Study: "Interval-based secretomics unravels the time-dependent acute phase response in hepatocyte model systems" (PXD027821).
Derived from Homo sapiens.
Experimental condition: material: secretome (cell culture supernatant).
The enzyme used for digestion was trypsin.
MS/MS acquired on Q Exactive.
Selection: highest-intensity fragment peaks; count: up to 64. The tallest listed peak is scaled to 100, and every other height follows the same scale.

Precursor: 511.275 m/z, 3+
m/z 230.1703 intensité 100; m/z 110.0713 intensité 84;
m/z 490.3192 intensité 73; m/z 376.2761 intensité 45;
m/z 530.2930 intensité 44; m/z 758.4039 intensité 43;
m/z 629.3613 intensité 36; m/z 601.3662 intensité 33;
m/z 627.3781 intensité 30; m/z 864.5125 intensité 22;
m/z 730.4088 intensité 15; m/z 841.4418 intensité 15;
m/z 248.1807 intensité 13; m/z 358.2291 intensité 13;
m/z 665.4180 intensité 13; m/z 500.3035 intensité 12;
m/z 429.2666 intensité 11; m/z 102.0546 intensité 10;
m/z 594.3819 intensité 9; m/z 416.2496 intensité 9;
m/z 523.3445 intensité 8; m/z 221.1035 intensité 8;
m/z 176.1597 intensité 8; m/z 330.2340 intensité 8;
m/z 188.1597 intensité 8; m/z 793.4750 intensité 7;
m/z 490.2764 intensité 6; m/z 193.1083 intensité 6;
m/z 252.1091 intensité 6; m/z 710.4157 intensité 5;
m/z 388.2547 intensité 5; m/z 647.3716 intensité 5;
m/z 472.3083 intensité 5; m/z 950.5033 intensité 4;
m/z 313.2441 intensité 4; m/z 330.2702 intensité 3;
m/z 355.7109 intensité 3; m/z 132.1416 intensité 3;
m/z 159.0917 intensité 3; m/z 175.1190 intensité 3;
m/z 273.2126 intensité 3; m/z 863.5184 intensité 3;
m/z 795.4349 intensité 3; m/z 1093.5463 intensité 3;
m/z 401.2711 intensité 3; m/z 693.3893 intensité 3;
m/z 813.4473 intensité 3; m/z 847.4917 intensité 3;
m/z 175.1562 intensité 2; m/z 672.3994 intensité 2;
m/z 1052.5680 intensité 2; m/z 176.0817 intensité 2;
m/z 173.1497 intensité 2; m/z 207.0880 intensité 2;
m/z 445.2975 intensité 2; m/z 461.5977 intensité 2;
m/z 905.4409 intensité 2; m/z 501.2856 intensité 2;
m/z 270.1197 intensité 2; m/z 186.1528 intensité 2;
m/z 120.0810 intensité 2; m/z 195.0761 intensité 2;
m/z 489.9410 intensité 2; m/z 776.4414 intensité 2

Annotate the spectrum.
m/z 102.0546: imm E
m/z 110.0713: imm H
m/z 159.0917: imm W
m/z 230.1703: tag ion
m/z 252.1091: int(HN)
m/z 376.2761: y1
m/z 388.2547: a1
m/z 416.2496: b1
m/z 472.3083: y2-18
m/z 489.9410: precursor-64(3+)
m/z 490.3192: y2
m/z 530.2930: b3
m/z 601.3662: a4
m/z 627.3781: y3
m/z 629.3613: b4
m/z 710.4157: y4-64
m/z 730.4088: a5
m/z 758.4039: b5
m/z 841.4418: b6-64
m/z 905.4409: b6
m/z 1052.5680: y8-64

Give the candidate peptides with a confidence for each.
(tmt)-WGGVEM(ox)HNK(tmt) - 99%

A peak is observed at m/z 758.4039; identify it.
m/z: 758.4039 | Ion: b5 | Description: the first 5 residues (WGGVE), charge 1+

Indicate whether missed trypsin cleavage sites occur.
No.

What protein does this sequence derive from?
Hexokinase-2 (HK2, P52789), residues 550 to 558.

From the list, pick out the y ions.
y1, y2 and y3.